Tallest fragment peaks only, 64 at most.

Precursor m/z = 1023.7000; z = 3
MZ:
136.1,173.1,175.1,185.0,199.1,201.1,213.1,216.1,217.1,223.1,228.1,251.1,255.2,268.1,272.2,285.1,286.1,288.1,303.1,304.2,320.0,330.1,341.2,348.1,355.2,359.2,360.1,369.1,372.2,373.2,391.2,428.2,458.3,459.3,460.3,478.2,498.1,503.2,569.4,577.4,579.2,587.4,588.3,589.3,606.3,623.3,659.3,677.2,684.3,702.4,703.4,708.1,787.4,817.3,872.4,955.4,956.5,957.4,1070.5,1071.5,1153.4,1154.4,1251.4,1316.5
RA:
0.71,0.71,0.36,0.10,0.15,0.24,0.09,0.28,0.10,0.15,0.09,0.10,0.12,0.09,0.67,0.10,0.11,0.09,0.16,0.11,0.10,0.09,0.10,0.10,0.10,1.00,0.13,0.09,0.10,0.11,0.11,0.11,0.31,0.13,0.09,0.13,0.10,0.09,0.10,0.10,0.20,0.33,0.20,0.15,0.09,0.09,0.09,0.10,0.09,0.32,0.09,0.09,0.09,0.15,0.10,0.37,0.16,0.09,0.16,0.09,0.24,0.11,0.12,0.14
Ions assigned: no ion series assigned
Assignment: no reliable match
Precursor neutral mass: 3068.078 Da

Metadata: The sample was sourced from Mus musculus. Run on Orbitrap Fusion Lumos. Fragments were measured at unit resolution, so match them within 0.5 m/z.